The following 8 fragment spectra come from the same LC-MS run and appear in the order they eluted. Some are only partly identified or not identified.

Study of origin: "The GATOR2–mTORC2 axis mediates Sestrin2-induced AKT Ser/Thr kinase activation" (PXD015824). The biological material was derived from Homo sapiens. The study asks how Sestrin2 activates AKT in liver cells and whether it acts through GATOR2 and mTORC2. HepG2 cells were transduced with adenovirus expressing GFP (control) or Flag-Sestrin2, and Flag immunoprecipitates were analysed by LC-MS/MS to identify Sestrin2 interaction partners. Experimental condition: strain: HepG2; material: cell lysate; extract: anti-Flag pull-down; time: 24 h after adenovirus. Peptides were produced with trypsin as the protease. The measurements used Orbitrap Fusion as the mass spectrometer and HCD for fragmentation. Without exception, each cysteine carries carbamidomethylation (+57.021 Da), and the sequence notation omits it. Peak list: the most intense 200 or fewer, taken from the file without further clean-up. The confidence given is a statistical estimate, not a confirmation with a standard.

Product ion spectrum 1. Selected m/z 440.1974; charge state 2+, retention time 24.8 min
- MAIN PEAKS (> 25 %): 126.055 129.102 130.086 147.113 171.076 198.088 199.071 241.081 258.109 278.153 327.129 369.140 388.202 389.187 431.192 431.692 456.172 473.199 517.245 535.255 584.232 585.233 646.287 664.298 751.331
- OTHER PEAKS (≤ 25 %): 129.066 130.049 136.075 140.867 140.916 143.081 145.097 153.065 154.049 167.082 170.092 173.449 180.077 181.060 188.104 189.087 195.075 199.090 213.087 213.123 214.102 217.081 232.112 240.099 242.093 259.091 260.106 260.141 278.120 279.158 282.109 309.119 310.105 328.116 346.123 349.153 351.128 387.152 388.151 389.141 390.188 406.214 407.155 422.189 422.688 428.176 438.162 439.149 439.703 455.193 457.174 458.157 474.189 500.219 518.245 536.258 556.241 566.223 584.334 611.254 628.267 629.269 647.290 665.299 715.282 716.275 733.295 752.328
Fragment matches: 147.113 y1, 278.153 y2, 406.214 y3, 535.255 y4, 664.298 y5, 751.331 y6, 474.189 b4, 129.102 y1-H2O, 130.086 y1-NH3, 260.141 y2-H2O, 388.202 y3-H2O, 389.187 y3-NH3, 517.245 y4-H2O, 646.287 y5-H2O, 198.088 b2-H2O, 199.071 b2-NH3, 327.129 b3-H2O, 328.116 b3-NH3, 456.172 b4-H2O, 584.232 b5-H2O, 715.282 b6-H2O, 188.104 a2, 431.192 p-H2O++, 189.087 SE-CO internal, 217.081 SE internal, 232.112 QM-CO internal, 240.099 EQ-H2O internal, 241.081 EE-H2O internal, 258.109 EQ internal, 259.091 EE internal, 260.106 QM internal, 346.123 SEE internal, 369.140 EEQ-H2O internal, 387.152 EEQ internal, 199.090 b2-H2O isotope, 279.158 y2 isotope, 390.188 y3-NH3 isotope, 431.692 p-H2O++ isotope, 457.174 b4-H2O isotope, 518.245 y4-H2O isotope, 536.258 y4 isotope, 585.233 b5-H2O isotope, 647.290 y5-H2O isotope, 665.299 y5 isotope, 752.328 y6 isotope
ID: QSEEQMK
Conf.: confident, 99%
Modified residues: none; Molecular formula: C34H58N10O15S; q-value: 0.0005; Species: Homo sapiens

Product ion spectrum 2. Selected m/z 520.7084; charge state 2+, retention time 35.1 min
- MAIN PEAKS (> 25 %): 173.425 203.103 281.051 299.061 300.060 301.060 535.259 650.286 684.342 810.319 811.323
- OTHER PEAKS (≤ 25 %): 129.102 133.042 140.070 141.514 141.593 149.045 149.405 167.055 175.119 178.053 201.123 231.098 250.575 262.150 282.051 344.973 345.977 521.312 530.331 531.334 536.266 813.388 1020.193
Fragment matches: 175.119 y1, 262.150 y2, 535.259 y4, 650.286 y5, 810.319 y6, 231.098 b2, 203.103 a2, 133.042 immonium C(cam), 536.266 y4 isotope, 811.323 y6 isotope
ID: TECDSWSR
Conf.: confident, 99%
Modified residues: only the fixed ones; Molecular formula: C41H61N13O17S; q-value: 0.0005; Species: Homo sapiens

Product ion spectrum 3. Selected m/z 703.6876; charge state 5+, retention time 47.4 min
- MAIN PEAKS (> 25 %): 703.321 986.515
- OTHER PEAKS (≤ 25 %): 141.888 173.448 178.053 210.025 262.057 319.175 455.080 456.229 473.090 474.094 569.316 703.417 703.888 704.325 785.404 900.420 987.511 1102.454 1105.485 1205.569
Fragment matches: 319.175 y3, 456.229 y4, 569.316 y5, 900.420 y8, 1102.454 y10
ID: DKSDEENCAVATCRPDEFQCSDGNCIHGSR
Conf.: possible, 60%

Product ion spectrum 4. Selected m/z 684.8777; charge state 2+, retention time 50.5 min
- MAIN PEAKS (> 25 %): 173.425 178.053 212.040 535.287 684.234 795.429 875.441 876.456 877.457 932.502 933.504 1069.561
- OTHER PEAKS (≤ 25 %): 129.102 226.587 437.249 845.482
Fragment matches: 845.482 y8, 932.502 y9, 1069.561 y10, 535.287 y10++, 437.249 b4, 795.429 b8, 129.102 y1-H2O, 933.504 y9 isotope
ID: SVIHSLASVEAQK
Conf.: probable, 90%
Modified residues: none; Molecular formula: C59H101N17O20; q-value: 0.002; Species: Homo sapiens

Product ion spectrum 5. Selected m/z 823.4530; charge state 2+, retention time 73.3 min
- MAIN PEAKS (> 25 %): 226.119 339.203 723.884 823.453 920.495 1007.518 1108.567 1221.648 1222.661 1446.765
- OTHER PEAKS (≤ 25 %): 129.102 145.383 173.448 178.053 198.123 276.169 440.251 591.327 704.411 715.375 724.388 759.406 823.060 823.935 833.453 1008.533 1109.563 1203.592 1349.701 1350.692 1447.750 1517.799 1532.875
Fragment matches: 276.169 y2, 591.327 y5, 704.411 y6, 833.453 y7, 920.495 y8, 1007.518 y9, 1108.567 y10, 1221.648 y11, 1349.701 y12, 1446.765 y13, 723.884 y13++, 1517.799 y14, 759.406 y14++, 715.375 y13-NH3++, 823.453 p++, 198.123 PQ-CO internal, 226.119 PQ internal, 339.203 PQL internal, 440.251 PQLT internal, 724.388 y13++ isotope, 1109.563 y10 isotope, 1222.661 y11 isotope
ID: KAPQLTSSELMAITR
Conf.: confident, 99%
Modified residues: none; Molecular formula: C70H124N20O23S; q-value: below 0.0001; Species: Homo sapiens

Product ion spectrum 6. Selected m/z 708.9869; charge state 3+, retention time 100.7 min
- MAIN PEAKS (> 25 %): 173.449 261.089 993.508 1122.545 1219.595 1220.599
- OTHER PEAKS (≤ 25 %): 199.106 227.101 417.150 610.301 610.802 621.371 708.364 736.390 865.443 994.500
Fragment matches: 621.371 y5, 736.390 y6, 865.443 y7, 993.508 y8, 1122.545 y9, 1219.595 y10, 610.301 y10++, 261.089 b2, 417.150 b4-H2O, 199.106 PE-CO internal, 227.101 PE internal, 610.802 y10++ isotope, 1220.599 y10 isotope
ID: [Acetyl]-AM[Oxidation]SSGGSGGGVPEQEDSVLFR
Conf.: probable, 90%
Modified residues: acetylation on the N-terminus and oxidation on M2; Molecular formula: C87H137N25O35S; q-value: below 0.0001; Species: Homo sapiens

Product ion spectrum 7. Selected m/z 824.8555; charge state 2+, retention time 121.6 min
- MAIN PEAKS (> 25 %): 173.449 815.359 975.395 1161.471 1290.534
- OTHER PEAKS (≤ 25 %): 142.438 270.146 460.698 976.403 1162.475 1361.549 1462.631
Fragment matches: 815.359 y5, 975.395 y6, 1161.471 y7, 1290.534 y8, 1361.549 y9, 1462.631 y10, 270.146 b3-H2O, 976.403 y6 isotope, 1162.475 y7 isotope
ID: VSTAEWCFCFWR
Conf.: confident, 99%
Modified residues: only the fixed ones; Molecular formula: C76H101N19O19S2; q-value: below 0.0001; Species: Homo sapiens

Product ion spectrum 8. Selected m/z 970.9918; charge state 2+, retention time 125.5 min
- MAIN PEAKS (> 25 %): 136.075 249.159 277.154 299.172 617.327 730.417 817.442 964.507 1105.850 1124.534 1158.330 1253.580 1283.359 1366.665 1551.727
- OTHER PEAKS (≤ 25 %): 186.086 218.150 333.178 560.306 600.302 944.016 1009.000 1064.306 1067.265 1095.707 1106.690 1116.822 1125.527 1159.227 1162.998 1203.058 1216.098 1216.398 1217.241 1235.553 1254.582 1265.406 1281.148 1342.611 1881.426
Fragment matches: 218.150 y2, 333.178 y3, 560.306 y5, 617.327 y6, 730.417 y7, 964.507 y9, 1253.580 y11, 1366.665 y12, 1551.727 y14, 277.154 b2, 817.442 b7, 1124.534 b9, 600.302 y6-NH3, 1235.553 y11-H2O, 249.159 a2, 186.086 GQ internal, 299.172 LGQ internal, 136.075 immonium Y, 1254.582 y11 isotope
ID: IYLGQLECFSLGNLDAK
Conf.: confident, 99%
Modified residues: only the fixed ones; Molecular formula: C87H137N21O27S; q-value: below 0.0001; Species: Homo sapiens